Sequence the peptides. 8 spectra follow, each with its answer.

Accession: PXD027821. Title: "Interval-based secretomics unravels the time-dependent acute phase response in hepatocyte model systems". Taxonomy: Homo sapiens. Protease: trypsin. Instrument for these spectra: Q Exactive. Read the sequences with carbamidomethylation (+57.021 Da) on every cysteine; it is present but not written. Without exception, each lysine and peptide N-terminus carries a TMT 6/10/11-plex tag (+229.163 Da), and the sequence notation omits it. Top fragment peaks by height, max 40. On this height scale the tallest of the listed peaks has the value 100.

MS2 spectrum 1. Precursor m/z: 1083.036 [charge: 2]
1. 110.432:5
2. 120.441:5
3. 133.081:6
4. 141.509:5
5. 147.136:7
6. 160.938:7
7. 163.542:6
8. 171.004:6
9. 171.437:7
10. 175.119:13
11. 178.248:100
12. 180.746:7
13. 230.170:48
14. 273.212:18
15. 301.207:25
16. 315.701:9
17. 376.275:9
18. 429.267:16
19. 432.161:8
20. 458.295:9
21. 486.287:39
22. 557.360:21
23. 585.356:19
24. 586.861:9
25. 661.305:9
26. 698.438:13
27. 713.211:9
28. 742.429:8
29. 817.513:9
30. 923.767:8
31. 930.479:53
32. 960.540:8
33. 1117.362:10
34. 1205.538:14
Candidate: AQGVLFDCDGVLWNGER (prob. 99%)
Elemental formula: C92[13C]4H146N25[15N]O29S; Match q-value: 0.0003; From protein: Chronophin (PDXP, Q96GD0); Precursor neutral mass: 2164.057 Da; Stretches of unproven order: F6-D7, C8-D9, G10-L12, W13-E16
Fragment ions:
y1 175.119
y5 661.305
y8 930.479
y10 1205.538
b1 301.207
b2 429.267
b3 486.287
b4 585.356
b5 698.438
b7 960.540
a1 273.212
a3 458.295
a4 557.360
cleaved tag 230.170

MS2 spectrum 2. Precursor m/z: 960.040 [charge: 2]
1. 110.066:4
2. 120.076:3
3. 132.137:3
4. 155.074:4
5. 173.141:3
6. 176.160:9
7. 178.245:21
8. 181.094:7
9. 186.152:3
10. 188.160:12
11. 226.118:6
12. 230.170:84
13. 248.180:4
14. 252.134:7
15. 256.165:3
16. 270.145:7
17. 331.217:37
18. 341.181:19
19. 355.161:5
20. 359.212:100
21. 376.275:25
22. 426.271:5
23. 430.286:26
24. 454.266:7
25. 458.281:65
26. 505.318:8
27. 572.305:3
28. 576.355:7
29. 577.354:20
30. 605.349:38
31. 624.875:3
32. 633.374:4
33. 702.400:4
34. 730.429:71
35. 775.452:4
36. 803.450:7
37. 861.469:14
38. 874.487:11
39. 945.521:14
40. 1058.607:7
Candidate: EVFPTAALMPGAEK (prob. 99%)
Elemental formula: C82[13C]8H145N17[15N]2O24S; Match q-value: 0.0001; From protein: Pseudouridine-5'-phosphatase (PUDP, Q08623); Precursor neutral mass: 1918.065 Da; Stretches of unproven order: none
Fragment ions:
y1 376.275
y2 505.318
y3 576.355
y4 633.374
y5 730.429
y6 861.469
b1 359.212
b2 458.281
b3 605.349
b4 702.400
b5 803.450
b6 874.487
b7 945.521
b8 1058.607
a1 331.217
a2 430.286
a3 577.354
a5 775.452
int. PGA 226.118
int. PTA-H2O 252.134
int. AAL 256.165
int. PTA 270.145
int. PTAA 341.181
int. PGAE 355.161
int. PTAAL 454.266
cleaved tag 230.170

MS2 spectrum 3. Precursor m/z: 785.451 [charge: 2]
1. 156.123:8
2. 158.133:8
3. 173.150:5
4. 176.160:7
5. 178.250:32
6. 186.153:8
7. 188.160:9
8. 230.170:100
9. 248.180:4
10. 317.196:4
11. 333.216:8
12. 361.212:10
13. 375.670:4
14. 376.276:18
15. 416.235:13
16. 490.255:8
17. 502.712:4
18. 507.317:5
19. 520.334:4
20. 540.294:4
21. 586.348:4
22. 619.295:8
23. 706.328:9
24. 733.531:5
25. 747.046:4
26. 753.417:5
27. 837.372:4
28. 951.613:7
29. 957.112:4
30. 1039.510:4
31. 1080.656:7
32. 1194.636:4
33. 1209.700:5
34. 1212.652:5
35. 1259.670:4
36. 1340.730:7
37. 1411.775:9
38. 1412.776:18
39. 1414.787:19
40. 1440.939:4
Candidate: MEESMKK (prob. 99%)
Elemental formula: C59[13C]12H123N12[15N]3O19S2; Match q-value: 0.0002; From protein: Heterogeneous nuclear ribonucleoprotein M (HNRNPM, P52272); Precursor neutral mass: 1568.887 Da; Stretches of unproven order: none
Fragment ions:
y1 376.276
y2 733.531
y4 951.613
y5 1080.656
y6 1209.700
b1 361.212
b2 490.255
b3 619.295
b4 706.328
b5 837.372
b6 1194.636
a1 333.216
cleaved tag 230.170

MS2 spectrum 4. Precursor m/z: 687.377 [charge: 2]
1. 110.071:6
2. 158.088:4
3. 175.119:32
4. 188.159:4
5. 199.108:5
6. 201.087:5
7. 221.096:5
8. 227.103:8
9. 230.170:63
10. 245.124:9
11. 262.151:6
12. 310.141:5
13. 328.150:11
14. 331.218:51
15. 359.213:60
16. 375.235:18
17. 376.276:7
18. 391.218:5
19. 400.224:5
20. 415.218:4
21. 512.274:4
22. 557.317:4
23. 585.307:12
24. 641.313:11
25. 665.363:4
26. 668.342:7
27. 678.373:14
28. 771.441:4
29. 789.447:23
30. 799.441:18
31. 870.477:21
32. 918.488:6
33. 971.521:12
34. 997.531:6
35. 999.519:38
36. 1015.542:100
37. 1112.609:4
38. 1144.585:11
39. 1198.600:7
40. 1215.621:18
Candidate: EPETLAEISR (prob. 99%)
Elemental formula: C56[13C]4H101N14[15N]O21; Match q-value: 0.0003; From protein: FHF complex subunit HOOK interacting protein 2A (FHIP2A, Q5W0V3); Precursor neutral mass: 1372.739 Da; Stretches of unproven order: T4-L5
Fragment ions:
y1 175.119
y2 262.151
y3 375.235
y7 789.447
y8 918.488
y9 1015.542
b1 359.213
b3 585.307
b5 799.441
b6 870.477
b7 999.519
b8 1112.609
y2-NH3 245.124
y7-H2O 771.441
y9-H2O 997.531
b4-H2O 668.342
a1 331.218
a3 557.317
a7 971.521
parent-H2O++ 678.373
int. PE-CO 199.108
int. AE 201.087
int. PE 227.103
int. PET-H2O 310.141
int. PET 328.150
int. ETLA 415.218
int. PETLA 512.274
int. PETLAE 641.313
cleaved tag 230.170

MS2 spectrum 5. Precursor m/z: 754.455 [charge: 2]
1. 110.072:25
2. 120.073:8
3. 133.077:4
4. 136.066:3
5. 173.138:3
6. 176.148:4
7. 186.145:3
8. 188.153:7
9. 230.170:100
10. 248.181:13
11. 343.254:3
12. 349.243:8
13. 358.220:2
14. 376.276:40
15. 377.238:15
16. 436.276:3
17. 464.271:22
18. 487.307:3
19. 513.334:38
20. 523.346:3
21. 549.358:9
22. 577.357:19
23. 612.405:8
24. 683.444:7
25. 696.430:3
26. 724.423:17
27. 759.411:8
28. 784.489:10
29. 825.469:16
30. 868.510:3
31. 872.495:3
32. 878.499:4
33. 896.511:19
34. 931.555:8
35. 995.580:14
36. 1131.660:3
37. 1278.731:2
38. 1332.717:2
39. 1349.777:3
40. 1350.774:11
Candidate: FSLFTAVHK (prob. 99%)
Elemental formula: C67[13C]8H116N14[15N]2O16; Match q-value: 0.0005; From protein: GMP reductase 2 (GMPR2, Q9P2T1); Precursor neutral mass: 1506.895 Da; Stretches of unproven order: none
Fragment ions:
y1 376.276
y2 513.334
y3 612.405
y4 683.444
y5 784.489
y6 931.555
y8 1131.660
b1 377.238
b2 464.271
b3 577.357
b4 724.423
b5 825.469
b6 896.511
b7 995.580
b6-H2O 878.499
a1 349.243
a2 436.276
a3 549.358
a4 696.430
a6 868.510
imm(H) 110.072
cleaved tag 230.170

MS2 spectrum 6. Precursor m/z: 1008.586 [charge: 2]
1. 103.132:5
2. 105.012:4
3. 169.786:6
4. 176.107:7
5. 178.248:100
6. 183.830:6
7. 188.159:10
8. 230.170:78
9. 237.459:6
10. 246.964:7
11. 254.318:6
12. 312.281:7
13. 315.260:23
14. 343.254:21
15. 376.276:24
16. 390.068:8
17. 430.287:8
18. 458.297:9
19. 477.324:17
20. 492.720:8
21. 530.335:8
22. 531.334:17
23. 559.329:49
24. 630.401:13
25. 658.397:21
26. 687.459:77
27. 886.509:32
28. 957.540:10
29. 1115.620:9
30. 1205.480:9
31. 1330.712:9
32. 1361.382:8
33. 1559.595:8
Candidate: ISEVLDAGTVDPLTK (prob. 99%)
Elemental formula: C84[13C]8H156N18[15N]2O29; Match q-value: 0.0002; From protein: Serpin B8 (SERPINB8, P50452); Precursor neutral mass: 2015.157 Da; Stretches of unproven order: L5-D6, G8-T9, V10-D11, P12-L13
Fragment ions:
y1 376.276
y2 477.324
y4 687.459
b1 343.254
b2 430.287
b3 559.329
b4 658.397
b6 886.509
b7 957.540
b9 1115.620
a1 315.260
a3 531.334
a4 630.401
cleaved tag 230.170

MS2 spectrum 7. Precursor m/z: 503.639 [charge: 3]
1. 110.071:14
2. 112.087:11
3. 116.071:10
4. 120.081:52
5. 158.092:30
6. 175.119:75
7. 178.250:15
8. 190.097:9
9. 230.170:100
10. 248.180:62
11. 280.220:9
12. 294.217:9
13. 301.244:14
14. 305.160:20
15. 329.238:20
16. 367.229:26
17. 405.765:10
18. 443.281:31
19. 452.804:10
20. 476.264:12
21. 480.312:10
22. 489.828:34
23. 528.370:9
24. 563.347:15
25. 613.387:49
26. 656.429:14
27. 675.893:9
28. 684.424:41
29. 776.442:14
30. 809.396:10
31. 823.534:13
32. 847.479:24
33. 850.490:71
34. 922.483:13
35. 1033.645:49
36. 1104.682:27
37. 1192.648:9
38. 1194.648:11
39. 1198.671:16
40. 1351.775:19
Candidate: KIGFEAVMR (prob. 99%)
Elemental formula: C63[13C]8H119N15[15N]2O16S; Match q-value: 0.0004; Precursor neutral mass: 1507.895 Da; Stretches of unproven order: G3-F4, V7-M8
Fragment ions:
y1 175.119
y4 476.264
y7 809.396
y8 922.483
b1++ 294.217
b4++ 452.804
b5 1033.645
b6 1104.682
y1-NH3 158.092
imm(R-NH3) 112.087
imm(F) 120.081
cleaved tag 230.170

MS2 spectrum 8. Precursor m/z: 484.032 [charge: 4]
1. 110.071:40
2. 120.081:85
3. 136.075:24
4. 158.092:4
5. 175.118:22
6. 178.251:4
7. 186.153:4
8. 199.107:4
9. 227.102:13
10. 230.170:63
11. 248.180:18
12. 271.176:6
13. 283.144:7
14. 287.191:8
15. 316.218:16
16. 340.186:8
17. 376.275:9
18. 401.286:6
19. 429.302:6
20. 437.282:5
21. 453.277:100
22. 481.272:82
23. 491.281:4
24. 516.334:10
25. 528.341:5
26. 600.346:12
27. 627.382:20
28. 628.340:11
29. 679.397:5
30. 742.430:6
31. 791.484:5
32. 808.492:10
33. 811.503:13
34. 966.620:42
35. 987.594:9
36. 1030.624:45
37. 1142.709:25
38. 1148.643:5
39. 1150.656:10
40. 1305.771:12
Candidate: GGHFYSAKPEILR (prob. 99%)
Elemental formula: C84[13C]8H143N21[15N]2O22; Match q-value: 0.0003; From protein: DNA mismatch repair protein Msh6 (MSH6, P52701); Precursor neutral mass: 1932.099 Da; Stretches of unproven order: G2-H3, A7-K8, P9-E10
Fragment ions:
y1 175.118
y3 401.286
y5 627.382
y7++ 528.341
y8 1142.709
y9 1305.771
b1 287.191
b3 481.272
b4 628.340
y1-NH3 158.092
y2-NH3 271.176
y6-H2O 966.620
a2 316.218
a3 453.277
a4 600.346
int. PE-CO 199.107
int. PE 227.102
int. PEI 340.186
int. AK 429.302
int. SAK 516.334
int. YSAK 679.397
imm(H) 110.071
imm(F) 120.081
imm(Y) 136.075
cleaved tag 230.170